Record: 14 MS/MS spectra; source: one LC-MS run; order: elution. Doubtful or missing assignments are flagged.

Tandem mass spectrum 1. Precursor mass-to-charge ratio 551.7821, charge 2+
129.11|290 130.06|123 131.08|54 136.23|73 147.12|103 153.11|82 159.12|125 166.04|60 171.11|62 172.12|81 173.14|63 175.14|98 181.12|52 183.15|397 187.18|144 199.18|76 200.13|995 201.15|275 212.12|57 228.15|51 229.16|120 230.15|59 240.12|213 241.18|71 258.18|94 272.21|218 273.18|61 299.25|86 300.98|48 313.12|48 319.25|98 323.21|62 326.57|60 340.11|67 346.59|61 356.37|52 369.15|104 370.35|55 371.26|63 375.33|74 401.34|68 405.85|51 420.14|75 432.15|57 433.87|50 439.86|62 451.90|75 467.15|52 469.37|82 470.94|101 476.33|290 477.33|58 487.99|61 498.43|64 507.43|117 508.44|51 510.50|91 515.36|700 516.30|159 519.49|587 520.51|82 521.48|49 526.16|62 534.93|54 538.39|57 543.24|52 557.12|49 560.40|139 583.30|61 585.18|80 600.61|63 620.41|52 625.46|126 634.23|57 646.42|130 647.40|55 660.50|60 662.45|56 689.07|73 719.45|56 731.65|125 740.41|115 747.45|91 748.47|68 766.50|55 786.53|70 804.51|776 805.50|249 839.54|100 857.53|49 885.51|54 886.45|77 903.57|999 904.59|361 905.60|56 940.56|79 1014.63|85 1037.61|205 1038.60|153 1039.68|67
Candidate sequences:
- AQVGTMPVGS[Formyl]K [85%]
Modified residues: formylation on S10 | Error: +0.7 ppm | Share of listed intensity explained: 47% | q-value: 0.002
Assigned peaks: y9 at 903.57; b2 at 200.13; y8 at 804.51; y5 at 515.36; b2-NH3 at 183.15; y9+i at 904.59; y1-H2O at 129.11; y8+i at 805.50; y5+i at 516.30; a6 at 560.40; y6 at 646.42; y1 at 147.12; y3 at 319.25; y5²⁺ at 258.18; y7 at 747.45; b3 at 299.25; a2 at 172.12; y8-H2O at 786.53; y4-NH3 at 401.34; y5-NH3 at 498.43; b8-H2O at 766.50; y6+i at 647.40; y9-H2O at 885.51; b4 at 356.37

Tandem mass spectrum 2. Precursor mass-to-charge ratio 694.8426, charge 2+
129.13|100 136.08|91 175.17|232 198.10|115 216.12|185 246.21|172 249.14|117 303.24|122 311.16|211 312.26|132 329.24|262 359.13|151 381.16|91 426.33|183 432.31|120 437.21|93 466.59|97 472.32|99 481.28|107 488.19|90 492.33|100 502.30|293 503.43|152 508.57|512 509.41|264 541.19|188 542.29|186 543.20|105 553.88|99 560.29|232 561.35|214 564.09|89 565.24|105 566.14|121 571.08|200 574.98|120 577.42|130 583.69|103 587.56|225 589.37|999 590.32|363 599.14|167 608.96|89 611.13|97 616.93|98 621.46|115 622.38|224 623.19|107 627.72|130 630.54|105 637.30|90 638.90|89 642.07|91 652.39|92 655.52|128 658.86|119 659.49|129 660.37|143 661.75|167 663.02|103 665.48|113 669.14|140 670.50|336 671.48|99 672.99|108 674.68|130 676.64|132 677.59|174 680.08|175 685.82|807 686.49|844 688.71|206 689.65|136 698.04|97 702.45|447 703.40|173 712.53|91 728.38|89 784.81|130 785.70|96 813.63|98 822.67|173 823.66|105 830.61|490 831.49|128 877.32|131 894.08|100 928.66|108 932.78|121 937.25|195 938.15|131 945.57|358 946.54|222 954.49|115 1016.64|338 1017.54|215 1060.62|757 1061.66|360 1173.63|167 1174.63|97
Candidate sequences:
- QSLN[Deamidated]DQISAQQR [85%]
- QSLNDQISAQ[Deamidated]QR [5%]
The doubt is over which residue is modified.
Modified residues: deamidation on N4 | Error: +1.1 ppm | Share of listed intensity explained: 38%
Assigned peaks, assuming the first: y5 at 589.37; prec-H2O²⁺ at 685.82; y9 at 1060.62; y7 at 830.61; y6 at 702.45; y5+i at 590.32; y9+i at 1061.66; y8 at 945.57; y4 at 502.30; b3 at 329.24; y1 at 175.17; y8+i at 946.54; b3-H2O at 311.16; b5-H2O at 541.19; b2 at 216.12; b4-H2O at 426.33; y6+i at 703.40; y10 at 1173.63; y7+i at 831.49; y2 at 303.24; b2-H2O at 198.10; y10+i at 1174.63

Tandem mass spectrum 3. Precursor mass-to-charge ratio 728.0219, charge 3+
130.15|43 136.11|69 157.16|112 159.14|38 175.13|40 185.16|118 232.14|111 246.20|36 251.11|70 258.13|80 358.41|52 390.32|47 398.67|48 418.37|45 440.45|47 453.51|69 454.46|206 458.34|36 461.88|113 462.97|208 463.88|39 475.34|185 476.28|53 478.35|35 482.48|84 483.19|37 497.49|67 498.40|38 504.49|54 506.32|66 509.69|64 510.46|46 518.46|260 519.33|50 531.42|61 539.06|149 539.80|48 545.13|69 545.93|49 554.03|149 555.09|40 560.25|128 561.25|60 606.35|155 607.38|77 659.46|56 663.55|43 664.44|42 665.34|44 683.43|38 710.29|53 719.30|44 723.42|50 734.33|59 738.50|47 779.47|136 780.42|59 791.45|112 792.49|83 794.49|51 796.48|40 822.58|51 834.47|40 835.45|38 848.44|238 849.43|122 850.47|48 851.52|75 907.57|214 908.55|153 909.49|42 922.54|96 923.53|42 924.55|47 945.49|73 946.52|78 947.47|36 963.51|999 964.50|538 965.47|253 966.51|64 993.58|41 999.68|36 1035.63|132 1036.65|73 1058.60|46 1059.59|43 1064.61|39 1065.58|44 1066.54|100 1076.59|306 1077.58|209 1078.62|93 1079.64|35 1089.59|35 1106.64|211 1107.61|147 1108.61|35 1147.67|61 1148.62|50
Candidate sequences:
- LAIAHSADQQALN[Deamidated]GGQMGWGR [90%]
Modified residues: deamidation on N13 | Error: +2.4 ppm | Share of listed intensity explained: 61%
Assigned peaks: y9 at 963.51; y9+i at 964.50; y10 at 1076.59; b10²⁺ at 518.46; y8 at 848.44; b9 at 907.57; b11 at 1106.64; y10+i at 1077.58; b9²⁺ at 454.46; y4 at 475.34; y5 at 606.35; b9+i at 908.55; b11²⁺ at 554.03; y10²⁺ at 539.06; b11+i at 1107.61; b8 at 779.47; b10 at 1035.63; y8+i at 849.43; b2 at 185.16; a2 or y1-H2O at 157.16; y7 at 791.45; y2 at 232.14; y9²⁺ at 482.48; y5+i at 607.38; y9-H2O at 945.49; b10+i at 1036.65; b5 at 506.32; y11 at 1147.67; y6 at 734.33; b8+i at 780.42; y4+i at 476.28; y11+i at 1148.62; y3 at 418.37; y1 at 175.13; Imm-W at 159.14; y4-NH3 at 458.34; y19²⁺ at 999.68

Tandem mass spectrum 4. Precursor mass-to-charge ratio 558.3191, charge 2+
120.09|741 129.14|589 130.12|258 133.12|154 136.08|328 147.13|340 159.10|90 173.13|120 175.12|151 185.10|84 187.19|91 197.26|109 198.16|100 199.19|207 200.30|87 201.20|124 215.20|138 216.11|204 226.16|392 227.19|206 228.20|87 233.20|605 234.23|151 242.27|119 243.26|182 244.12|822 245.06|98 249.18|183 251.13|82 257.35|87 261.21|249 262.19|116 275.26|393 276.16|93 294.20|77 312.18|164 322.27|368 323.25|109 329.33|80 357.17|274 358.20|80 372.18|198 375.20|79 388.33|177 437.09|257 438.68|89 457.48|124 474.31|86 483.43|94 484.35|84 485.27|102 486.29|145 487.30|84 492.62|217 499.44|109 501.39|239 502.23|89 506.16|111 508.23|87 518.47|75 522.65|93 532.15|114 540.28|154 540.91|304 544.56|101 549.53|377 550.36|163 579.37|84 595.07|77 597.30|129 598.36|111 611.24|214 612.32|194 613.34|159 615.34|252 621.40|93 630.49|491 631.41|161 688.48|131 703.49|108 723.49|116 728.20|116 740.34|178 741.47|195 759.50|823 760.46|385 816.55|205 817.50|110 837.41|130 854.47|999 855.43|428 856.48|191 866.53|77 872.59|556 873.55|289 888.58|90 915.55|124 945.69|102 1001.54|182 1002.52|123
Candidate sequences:
- [Formyl]-SQLEEIIKK [85%]
Modified residues: formylation on the N-terminus | Error: +0.2 ppm | Share of listed intensity explained: 37% | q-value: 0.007
Assigned peaks: y6 at 759.50; b2 at 244.12; y1-H2O at 129.14; y7 at 872.59; y5 at 630.49; y2 at 275.26; b2-H2O at 226.16; y6+i at 760.46; prec-H2O²⁺ at 549.53; y1 at 147.13; y7+i at 873.55; b3 at 357.17; b5 at 615.34; y4 at 501.39; a2 at 216.11; y6-H2O at 741.47; y3 at 388.33; y5+i at 631.41; b4 at 486.29; b5-H2O at 597.30; y4+i at 502.23; b3+i at 358.20; a3 at 329.33

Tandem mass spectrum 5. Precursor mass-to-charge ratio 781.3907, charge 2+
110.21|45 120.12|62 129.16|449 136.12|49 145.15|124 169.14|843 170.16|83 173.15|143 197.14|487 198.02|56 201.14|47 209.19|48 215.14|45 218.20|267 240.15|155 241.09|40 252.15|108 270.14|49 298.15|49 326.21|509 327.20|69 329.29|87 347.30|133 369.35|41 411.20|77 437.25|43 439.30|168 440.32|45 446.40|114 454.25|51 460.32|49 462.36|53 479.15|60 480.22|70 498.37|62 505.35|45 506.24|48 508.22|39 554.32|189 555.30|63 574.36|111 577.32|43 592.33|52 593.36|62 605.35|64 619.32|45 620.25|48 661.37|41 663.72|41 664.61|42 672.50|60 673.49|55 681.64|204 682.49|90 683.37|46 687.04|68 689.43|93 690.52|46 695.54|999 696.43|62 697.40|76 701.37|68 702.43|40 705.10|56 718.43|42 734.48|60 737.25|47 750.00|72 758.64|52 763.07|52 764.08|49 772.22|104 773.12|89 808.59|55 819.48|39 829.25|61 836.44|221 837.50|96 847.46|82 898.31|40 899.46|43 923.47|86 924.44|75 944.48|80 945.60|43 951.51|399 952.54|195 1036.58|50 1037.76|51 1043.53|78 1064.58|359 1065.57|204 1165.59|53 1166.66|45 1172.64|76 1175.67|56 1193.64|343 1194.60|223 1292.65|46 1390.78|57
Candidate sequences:
- ATPVELDFS[Formyl]QVEKA [90%]
Modified residues: formylation on S9 | Error: -0.2 ppm | Share of listed intensity explained: 43% | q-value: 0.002
Assigned peaks: y12²⁺ at 695.54; y8 at 951.51; y9 at 1064.58; y10 at 1193.64; y2 at 218.20; y10+i at 1194.60; y7 at 836.44; y9+i at 1065.57; y8+i at 952.54; b2 at 173.15; y3 at 347.30; a2 at 145.15; y4 at 446.40; y5 at 574.36; b3-H2O at 252.15; prec-H2O²⁺ at 772.22; y7+i at 837.50; y6 at 689.43; y3-H2O at 329.29; b5-H2O at 480.22; b6-H2O at 593.36; Imm-F at 120.12; b5 at 498.37; y10-H2O at 1175.67; b3 at 270.14; y2-NH3 at 201.14; y11 at 1292.65; y6+i at 690.52; b4 at 369.35; y7-NH3 at 819.48

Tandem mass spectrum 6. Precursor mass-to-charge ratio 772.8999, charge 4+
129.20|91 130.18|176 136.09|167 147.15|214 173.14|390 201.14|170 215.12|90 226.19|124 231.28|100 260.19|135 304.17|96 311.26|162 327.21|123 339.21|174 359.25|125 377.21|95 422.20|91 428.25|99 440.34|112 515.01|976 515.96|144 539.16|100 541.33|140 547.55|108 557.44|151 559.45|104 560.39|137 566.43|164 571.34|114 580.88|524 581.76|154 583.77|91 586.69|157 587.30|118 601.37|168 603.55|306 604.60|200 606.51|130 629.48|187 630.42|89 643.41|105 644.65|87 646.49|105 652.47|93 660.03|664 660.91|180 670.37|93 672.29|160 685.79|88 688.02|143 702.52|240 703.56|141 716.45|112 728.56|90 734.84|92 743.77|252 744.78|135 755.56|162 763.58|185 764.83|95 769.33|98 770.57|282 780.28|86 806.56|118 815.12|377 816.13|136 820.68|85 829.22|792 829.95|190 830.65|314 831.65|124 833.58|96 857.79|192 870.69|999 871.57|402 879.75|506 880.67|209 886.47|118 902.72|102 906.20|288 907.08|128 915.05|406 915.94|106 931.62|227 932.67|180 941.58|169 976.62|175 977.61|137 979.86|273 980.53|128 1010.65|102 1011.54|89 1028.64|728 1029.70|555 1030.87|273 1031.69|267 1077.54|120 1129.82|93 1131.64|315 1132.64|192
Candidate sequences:
- SLGFSHPVDHQLPAGITAECPTQTEIVLK [90%]
Assigned peaks: b17-H2O²⁺ at 870.69; y9²⁺ at 515.01; b16²⁺ at 829.22; y9 at 1028.64; b12²⁺ at 660.03; y9+i at 1029.70; b17²⁺ at 879.75; b18²⁺ at 915.05; a2 at 173.14; y10 at 1131.64; y7 at 830.65; b11²⁺ at 603.55; y6 at 702.52; y8 at 931.62; y1 at 147.15; y1-NH3 at 130.18; b2 at 201.14; y5 or a6 at 601.37; y6+i at 703.56; y2 at 260.19; y3 at 359.25; y7+i at 831.65; b10 at 1077.54; y9-H2O at 1010.65; y1-H2O at 129.20

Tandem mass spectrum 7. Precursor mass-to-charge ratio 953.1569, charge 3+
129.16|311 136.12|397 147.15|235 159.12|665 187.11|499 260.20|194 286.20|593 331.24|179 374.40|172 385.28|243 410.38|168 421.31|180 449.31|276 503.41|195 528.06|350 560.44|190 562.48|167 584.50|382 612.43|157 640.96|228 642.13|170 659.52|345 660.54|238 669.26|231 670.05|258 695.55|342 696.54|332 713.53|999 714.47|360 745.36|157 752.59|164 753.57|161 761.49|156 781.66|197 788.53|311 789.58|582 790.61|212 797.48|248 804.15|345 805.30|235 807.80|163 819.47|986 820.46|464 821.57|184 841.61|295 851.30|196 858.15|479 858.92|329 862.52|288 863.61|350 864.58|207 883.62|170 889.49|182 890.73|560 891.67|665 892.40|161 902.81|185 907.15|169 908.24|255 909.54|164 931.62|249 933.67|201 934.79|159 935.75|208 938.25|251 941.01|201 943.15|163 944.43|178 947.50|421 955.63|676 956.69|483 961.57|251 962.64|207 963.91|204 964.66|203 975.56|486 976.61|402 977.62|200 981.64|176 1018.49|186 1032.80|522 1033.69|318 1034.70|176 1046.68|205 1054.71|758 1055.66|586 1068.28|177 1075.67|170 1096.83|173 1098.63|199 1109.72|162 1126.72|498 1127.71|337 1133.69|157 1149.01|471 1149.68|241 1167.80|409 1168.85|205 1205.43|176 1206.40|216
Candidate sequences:
- SVVYICEHNTN[+0.9840]GAMGIIVNKPLENLK [65%]
- SVVYICEHN[+0.9840]TNGAMGIIVNKPLENLK [20%]
The doubt is over which residue is modified.
Assigned peaks, assuming the first: y6 at 713.53; y9 at 1054.71; y8 at 955.63; a2 at 159.12; b3 at 286.20; y9+i at 1055.66; b15²⁺ at 789.58; y19²⁺ at 1032.80; b2 at 187.11; y8+i at 956.69; y23³⁺ at 858.15; y21²⁺ at 1149.01; prec-H2O³⁺ at 947.50; y10 at 1167.80; Imm-Y at 136.12; y10²⁺ at 584.50; y6+i at 714.47; y9²⁺ at 528.06; y22³⁺ at 804.15; b13²⁺ at 695.55; y1-H2O at 129.16; y7 at 841.61; b4 at 449.31; b8 at 931.62; y1 at 147.15; y11²⁺ at 640.96; y10+i at 1168.85; y4 at 503.41; y2 at 260.20; b17²⁺ at 902.81; a4 or y7²⁺ at 421.31; y22²⁺ at 1205.43; y3 at 374.40; y17²⁺ at 907.15; b5 at 562.48; b18-H2O²⁺ at 943.15

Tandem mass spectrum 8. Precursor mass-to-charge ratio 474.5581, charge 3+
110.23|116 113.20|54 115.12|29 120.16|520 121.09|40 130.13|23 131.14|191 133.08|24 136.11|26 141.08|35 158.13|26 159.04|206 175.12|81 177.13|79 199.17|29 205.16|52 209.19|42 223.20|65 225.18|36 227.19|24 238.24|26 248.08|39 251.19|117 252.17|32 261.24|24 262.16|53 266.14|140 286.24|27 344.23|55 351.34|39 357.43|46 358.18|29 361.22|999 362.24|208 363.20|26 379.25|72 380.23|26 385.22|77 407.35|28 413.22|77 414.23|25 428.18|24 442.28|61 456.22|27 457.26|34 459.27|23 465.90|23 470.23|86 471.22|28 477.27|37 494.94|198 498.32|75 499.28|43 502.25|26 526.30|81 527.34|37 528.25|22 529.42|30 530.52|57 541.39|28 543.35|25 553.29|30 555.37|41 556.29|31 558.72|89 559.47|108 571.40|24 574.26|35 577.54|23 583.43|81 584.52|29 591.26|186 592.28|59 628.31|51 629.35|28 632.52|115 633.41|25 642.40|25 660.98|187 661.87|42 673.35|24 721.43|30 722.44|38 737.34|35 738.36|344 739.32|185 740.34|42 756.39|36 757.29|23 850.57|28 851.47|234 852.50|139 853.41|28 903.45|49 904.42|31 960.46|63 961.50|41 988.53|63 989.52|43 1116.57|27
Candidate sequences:
- TGFGAHLFN[Deamidated]DWR [90%]
Modified residues: deamidation on N9 | Error: +0.1 ppm | Share of listed intensity explained: 54%
Assigned peaks: y2 at 361.22; Imm-F at 120.16; y5 at 738.36; y6 at 851.47; y2+i at 362.24; y7²⁺ at 494.94; a2 at 131.14; y11²⁺ at 660.98; y4 at 591.26; y5+i at 739.32; y6+i at 852.50; Imm-H at 110.23; y10²⁺ at 632.52; y9²⁺ at 558.72; y1 at 175.12; y7 at 988.53; y4+i at 592.28; y7+i at 989.52; y4-NH3 at 574.26; b2-H2O at 141.08; b6-H2O at 553.29; y9 at 1116.57; y1-NH3 at 158.13

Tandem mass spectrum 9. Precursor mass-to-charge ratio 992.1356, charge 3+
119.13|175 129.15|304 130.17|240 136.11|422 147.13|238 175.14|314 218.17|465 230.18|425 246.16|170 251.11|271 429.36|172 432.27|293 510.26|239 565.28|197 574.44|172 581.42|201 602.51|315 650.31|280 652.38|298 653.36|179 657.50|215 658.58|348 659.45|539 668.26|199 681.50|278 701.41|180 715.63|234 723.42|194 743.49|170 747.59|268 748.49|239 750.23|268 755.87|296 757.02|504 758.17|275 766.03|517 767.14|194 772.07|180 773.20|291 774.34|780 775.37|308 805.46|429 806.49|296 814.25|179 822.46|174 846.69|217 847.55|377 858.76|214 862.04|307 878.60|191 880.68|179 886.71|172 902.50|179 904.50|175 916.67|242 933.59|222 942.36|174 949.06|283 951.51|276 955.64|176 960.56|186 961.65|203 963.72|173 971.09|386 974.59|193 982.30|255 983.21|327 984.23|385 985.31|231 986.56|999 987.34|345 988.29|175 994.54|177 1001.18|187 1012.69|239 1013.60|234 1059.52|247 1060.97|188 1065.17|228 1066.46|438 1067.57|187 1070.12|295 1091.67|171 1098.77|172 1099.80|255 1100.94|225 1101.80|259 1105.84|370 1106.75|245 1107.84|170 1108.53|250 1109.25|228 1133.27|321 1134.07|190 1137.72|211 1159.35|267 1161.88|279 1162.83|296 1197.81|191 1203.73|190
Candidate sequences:
- RHCMMN[+0.9840]GLDSIGLTLQHDDAIAAYEAK [85%]
Assigned peaks: prec-H2O³⁺ at 986.56; b6 at 774.34; b14²⁺ at 766.03; b14-H2O²⁺ at 757.02; y2 at 218.17; y10 at 1066.46; Imm-Y at 136.11; b20²⁺ at 1105.84; y11²⁺ at 602.51; b6+i at 775.37; a1 or y1-H2O at 129.15; y6 at 652.38; b19²⁺ at 1070.12; y9 at 951.51; b9 at 1059.52; b18²⁺ at 1012.69; y4 at 510.26; y1 at 147.13; b13²⁺ or y20³⁺ at 715.63; y16²⁺ at 858.76; y5 at 581.42; b22²⁺ at 1197.81; y11 at 1203.73; y10+i at 1067.57; b15²⁺ or b23³⁺ at 822.46; b16²⁺ at 886.71

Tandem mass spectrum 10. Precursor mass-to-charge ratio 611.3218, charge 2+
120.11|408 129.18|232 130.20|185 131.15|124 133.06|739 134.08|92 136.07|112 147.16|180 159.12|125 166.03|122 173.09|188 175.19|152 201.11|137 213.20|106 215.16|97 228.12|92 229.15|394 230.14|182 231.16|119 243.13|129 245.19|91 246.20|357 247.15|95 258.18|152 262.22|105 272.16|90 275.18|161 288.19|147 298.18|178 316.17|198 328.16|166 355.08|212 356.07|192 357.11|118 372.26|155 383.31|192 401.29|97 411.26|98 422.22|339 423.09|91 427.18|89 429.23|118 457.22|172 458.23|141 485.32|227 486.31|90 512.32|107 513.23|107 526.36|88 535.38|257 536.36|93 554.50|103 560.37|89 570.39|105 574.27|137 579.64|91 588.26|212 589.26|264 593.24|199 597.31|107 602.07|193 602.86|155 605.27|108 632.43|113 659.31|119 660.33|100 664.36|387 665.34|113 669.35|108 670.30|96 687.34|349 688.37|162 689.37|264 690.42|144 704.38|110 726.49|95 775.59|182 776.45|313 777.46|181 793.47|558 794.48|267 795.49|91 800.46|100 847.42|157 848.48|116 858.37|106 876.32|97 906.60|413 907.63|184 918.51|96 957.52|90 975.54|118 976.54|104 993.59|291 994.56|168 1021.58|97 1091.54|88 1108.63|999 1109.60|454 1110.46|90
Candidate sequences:
- LN[Deamidated]SLEELFQK [99%]
Modified residues: deamidation on N2 | Error: +0.1 ppm | Share of listed intensity explained: 48% | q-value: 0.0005
Assigned peaks: y9 at 1108.63; y6 at 793.47; y9+i at 1109.60; y7 at 906.60; Imm-F at 120.11; b2 at 229.15; y5 at 664.36; b6 at 687.34; y3 at 422.22; y6-NH3 at 776.45; y8 at 993.59; y6+i at 794.48; y4 at 535.38; y1-H2O at 129.18; b3 at 316.17; y7+i at 907.63; y6-NH3+i at 777.46; y1 at 147.16; b3-H2O at 298.18; y8+i at 994.56; b6+i at 688.37; y2 at 275.18; y2-NH3 at 258.18; a3 at 288.19; a2 at 201.11; y8-H2O at 975.54; b4 at 429.23; y5+i at 665.34; b6-H2O at 669.35; b7 at 800.46; b4-H2O at 411.26; a4 at 401.29; y4+i at 536.36; y3+i at 423.09; y9-NH3 at 1091.54

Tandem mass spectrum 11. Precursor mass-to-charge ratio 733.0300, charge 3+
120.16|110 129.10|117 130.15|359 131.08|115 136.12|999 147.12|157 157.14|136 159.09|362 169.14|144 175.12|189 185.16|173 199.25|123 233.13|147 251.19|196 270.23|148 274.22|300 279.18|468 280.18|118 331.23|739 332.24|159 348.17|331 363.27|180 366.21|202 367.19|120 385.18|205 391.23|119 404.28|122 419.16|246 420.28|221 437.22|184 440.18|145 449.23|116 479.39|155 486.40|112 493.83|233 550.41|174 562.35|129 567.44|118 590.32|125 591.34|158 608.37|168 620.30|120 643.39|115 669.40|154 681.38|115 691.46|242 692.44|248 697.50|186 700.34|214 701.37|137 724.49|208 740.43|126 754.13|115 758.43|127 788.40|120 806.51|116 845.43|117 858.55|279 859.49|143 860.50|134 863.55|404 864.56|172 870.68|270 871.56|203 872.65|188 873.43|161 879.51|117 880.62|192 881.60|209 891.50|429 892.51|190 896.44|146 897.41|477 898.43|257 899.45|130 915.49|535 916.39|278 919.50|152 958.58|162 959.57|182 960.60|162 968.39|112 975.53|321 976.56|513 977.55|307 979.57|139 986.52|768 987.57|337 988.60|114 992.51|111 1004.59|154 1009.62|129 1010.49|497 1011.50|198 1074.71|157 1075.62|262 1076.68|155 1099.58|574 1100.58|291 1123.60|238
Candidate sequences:
- HN[Deamidated]NQGESELIVGNLTLNMGR [45%]
- HNN[Deamidated]QGESELIVGNLTLNMGR [30%]
- HNNQ[Deamidated]GESELIVGNLTLNMGR [15%]
The doubt is over which residue is modified.
Assigned peaks, assuming the first: b9 at 1010.49; b8 at 897.41; y9 at 975.53; b8+i at 898.43; y6 at 691.46; b10 at 1123.60; b9+i at 1011.50; y1 at 175.12; b13²⁺ at 697.50; y3 at 363.27; y10 at 1074.71; y1-H2O at 157.14; b10²⁺ at 562.35; y5 at 590.32; b8²⁺ at 449.23; b6 at 681.38; b14²⁺ at 754.13

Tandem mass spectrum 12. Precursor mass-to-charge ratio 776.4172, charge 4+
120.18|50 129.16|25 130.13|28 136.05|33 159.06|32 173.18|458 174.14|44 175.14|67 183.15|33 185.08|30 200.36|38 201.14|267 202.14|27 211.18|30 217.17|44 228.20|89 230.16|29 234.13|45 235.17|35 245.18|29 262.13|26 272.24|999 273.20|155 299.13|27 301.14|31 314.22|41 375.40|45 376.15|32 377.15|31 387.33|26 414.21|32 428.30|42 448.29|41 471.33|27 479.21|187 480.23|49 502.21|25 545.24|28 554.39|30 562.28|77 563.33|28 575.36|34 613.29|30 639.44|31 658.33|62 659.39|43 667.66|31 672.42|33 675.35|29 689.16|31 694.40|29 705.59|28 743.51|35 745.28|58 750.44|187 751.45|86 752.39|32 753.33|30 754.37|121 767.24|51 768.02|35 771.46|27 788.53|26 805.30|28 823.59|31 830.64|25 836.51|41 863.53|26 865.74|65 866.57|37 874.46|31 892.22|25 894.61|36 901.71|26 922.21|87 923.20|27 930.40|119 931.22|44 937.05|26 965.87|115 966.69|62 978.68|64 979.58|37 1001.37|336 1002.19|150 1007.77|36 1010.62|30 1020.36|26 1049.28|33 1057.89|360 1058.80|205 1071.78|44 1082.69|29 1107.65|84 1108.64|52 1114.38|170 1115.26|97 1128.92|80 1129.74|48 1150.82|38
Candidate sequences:
- TVINFDNAIIAAGSRPIQ[Deamidated]LPFIPHEDPR [70%]
- TVINFDN[Deamidated]AIIAAGSRPIQLPFIPHEDPR [15%]
- TVINFDNAIIAAGSRPIQLPFIPHEDPR isolated at M+1 [10%]
Assigned peaks, assuming the first: y2 at 272.24; a2 at 173.18; y19²⁺ at 1057.89; y27³⁺ or y18²⁺ at 1001.37; b2 at 201.14; y6 at 750.44; y20²⁺ at 1114.38; y17²⁺ at 965.87; y6+i at 751.45; y9 at 1107.65; y1 at 175.14; y9+i at 1108.64; Imm-F at 120.18; b4 at 428.30; b3 at 314.22; b5 at 575.36; b2-H2O at 183.15; b6-H2O at 672.42; y8 at 1010.62; y3 at 387.33; y7 at 863.53

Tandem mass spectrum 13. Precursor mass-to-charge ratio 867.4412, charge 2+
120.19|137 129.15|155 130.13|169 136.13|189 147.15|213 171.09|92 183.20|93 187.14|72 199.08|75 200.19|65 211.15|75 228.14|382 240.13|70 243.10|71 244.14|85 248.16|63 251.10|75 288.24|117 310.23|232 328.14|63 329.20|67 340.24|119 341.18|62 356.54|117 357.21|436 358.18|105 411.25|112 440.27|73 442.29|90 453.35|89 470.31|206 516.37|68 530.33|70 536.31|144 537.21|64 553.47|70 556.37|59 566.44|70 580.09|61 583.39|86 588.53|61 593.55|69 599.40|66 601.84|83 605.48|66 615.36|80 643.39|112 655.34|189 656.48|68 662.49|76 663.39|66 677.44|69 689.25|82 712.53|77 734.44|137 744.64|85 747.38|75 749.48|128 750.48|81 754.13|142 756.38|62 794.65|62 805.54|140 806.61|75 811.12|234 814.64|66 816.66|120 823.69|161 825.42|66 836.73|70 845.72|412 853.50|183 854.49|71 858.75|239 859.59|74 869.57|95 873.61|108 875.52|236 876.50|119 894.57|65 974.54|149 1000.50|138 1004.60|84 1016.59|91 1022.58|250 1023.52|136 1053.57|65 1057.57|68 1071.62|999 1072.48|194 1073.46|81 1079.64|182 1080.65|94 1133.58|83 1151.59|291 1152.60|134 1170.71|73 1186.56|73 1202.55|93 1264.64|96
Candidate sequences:
- LNELLEFPTPFTYK and a sodium ion in place of a proton (+21.982 Da), position not fixed by the fragments [90%]
Assigned peaks: b3 at 357.21; b2 at 228.14; y9 at 1151.59; prec-H2O²⁺ at 858.75; y13²⁺ at 811.12; y2 at 310.23; y1 at 147.15; b4 at 470.31; y5 at 655.34; Imm-Y at 136.13; y7 at 853.50; b9 at 1079.64; y1-NH3 at 130.13; y1-H2O at 129.15; y12²⁺ at 754.13; y8 at 1000.50; b6 at 734.44; Imm-F at 120.19; y9+i at 1152.60; b3-NH3 at 340.24; y3 at 411.25; b3+i at 358.18; y10 at 1264.64; b9+i at 1080.65; a4 at 442.29; b4-NH3 at 453.35; b5 at 583.39; y9-H2O at 1133.58; b2-NH3 at 211.15; y7+i at 854.49; b5-NH3 at 566.44; y5+i at 656.48; a3 at 329.20; y6 at 756.38

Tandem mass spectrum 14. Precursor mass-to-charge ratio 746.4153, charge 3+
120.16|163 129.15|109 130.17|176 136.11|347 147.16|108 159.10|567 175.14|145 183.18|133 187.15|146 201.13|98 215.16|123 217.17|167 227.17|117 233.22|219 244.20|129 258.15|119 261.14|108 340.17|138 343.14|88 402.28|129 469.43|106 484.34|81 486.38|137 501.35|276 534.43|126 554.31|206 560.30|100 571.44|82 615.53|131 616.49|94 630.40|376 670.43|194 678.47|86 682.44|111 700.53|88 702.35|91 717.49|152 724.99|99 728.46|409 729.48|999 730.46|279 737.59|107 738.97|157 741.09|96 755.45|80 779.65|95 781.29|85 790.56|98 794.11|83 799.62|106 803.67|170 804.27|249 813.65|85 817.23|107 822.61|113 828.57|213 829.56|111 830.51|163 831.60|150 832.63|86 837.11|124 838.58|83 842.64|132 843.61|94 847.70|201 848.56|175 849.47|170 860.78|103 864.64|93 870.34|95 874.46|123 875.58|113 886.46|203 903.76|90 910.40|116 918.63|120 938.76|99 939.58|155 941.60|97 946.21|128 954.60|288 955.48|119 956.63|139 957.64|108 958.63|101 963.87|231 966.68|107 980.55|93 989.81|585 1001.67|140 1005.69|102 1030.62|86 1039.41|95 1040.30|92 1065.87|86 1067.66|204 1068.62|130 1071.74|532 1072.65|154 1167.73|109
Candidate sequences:
- KVMGQALPELVDQVVEVVQR [99%]
Modified residues: none | Error: -0.4 ppm | Share of listed intensity explained: 34% | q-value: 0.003
Assigned peaks: y6 at 729.48; y9 at 1071.74; b7 at 728.46; y5 at 630.40; b9 at 954.60; y6+i at 730.46; y4 at 501.35; y7 at 828.57; b10 at 1067.66; y15²⁺ at 847.70; y8-NH3 at 939.58; y9+i at 1072.65; y1 at 175.14; y8 at 956.63; b10+i at 1068.62; y3 at 402.28; b10²⁺ at 534.43; b17²⁺ at 918.63; b9+i at 955.48; y7+i at 829.56; y8+i at 957.64; y18²⁺ at 1005.69; y4-NH3 at 484.34

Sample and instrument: The peptides result from digestion with trypsin. Instrument: Orbitrap Fusion (fragmentation by HCD). Expect fragment mass errors of up to 0.5 m/z.